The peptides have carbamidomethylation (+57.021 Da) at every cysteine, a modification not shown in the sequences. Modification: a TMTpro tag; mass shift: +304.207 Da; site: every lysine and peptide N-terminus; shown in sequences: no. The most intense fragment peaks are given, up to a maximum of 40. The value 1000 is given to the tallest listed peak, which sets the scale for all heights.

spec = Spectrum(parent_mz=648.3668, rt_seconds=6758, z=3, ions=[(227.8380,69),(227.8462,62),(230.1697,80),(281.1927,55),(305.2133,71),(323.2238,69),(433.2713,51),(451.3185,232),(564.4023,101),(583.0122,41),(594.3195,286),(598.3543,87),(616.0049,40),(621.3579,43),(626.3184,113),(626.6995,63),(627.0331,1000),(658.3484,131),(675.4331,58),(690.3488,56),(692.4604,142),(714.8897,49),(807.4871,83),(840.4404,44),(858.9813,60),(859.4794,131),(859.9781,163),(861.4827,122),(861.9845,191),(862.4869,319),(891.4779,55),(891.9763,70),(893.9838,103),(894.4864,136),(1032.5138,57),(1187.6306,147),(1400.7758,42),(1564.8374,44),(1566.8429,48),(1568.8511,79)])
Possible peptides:
1) QRM[Oxidation]ESALDQLK: 99%
Modified residues: oxidation on M3; Error: -0.9 ppm; From protein: Transaldolase (TALDO1, P37837); Residues: 9-19; Precursor neutral mass: 1942.079 Da; Residues whose order the peaks leave open: R2-L7
What each peak is: 627.0331: precursor-CH4SO 3+, 451.3185: y1, 1187.6306: b8-CH4SO, 692.4604: y3, 626.3184: b8 2+, 564.4023: y2, 807.4871: y4, 305.2133: intact tag, 675.4331: y3-NH3, 690.3488: b9 2+, 433.2713: b1

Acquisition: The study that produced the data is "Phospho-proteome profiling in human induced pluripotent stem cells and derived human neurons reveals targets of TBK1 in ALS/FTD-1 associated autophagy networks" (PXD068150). The sample was prepared from Homo sapiens. Cell pellets lysed in guanidine HCl, reduced, alkylated, LysC/trypsin digested, TMTpro 18-plex labelled and pooled; TiO2 phosphopeptide enrichment with flow-through kept; high-pH reversed-phase fractionation; Orbitrap LC-MS/MS with HCD MS2. Sample details: method: TMTpro 18-plex, Orbitrap HCD MS2. For digestion, trypsin was used. Peptides were fragmented with HCD.